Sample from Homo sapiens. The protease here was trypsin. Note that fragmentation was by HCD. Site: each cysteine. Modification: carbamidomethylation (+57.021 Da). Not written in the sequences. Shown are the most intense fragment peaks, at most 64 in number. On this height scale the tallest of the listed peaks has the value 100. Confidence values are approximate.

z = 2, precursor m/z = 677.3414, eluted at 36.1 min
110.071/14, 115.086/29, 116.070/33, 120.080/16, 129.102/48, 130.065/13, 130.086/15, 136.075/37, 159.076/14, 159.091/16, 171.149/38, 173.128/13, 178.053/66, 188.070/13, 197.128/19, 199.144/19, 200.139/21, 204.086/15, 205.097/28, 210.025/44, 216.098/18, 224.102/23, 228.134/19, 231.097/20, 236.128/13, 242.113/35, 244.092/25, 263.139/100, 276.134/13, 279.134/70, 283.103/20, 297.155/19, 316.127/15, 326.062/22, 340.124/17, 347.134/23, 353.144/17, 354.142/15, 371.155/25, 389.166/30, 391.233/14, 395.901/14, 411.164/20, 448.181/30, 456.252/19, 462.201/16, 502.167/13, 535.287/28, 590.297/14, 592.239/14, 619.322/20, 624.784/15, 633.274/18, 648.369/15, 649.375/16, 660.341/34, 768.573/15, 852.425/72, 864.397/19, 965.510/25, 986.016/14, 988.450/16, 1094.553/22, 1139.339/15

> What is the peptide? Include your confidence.
GTTEIGM(+15.99)IGSKPF (confident)

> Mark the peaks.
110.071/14 ?, 115.086/29 ?, 116.070/33 ?, 120.080/16 Imm-F, 129.102/48 ?, 130.065/13 ?, 130.086/15 ?, 136.075/37 ?, 159.076/14 b2, 159.091/16 ?, 171.149/38 ?, 173.128/13 ?, 178.053/66 ?, 188.070/13 ?, 197.128/19 ?, 199.144/19 ?, 200.139/21 ?, 204.086/15 ?, 205.097/28 ?, 210.025/44 ?, 216.098/18 ?, 224.102/23 ?, 228.134/19 ?, 231.097/20 ?, 236.128/13 ?, 242.113/35 b3-H2O, 244.092/25 ?, 263.139/100 y2, 276.134/13 ?, 279.134/70 ?, 283.103/20 ?, 297.155/19 ?, 316.127/15 ?, 326.062/22 ?, 340.124/17 ?, 347.134/23 ?, 353.144/17 ?, 354.142/15 ?, 371.155/25 b4-H2O, 389.166/30 b4, 391.233/14 y3, 395.901/14 ?, 411.164/20 ?, 448.181/30 ?, 456.252/19 ?, 462.201/16 ?, 502.167/13 ?, 535.287/28 y5, 590.297/14 ?, 592.239/14 ?, 619.322/20 ?, 624.784/15 ?, 633.274/18 ?, 648.369/15 y6, 649.375/16 ?, 660.341/34 ?, 768.573/15 ?, 852.425/72 y8, 864.397/19 ?, 965.510/25 y9, 986.016/14 ?, 988.450/16 ?, 1094.553/22 y10, 1139.339/15 ?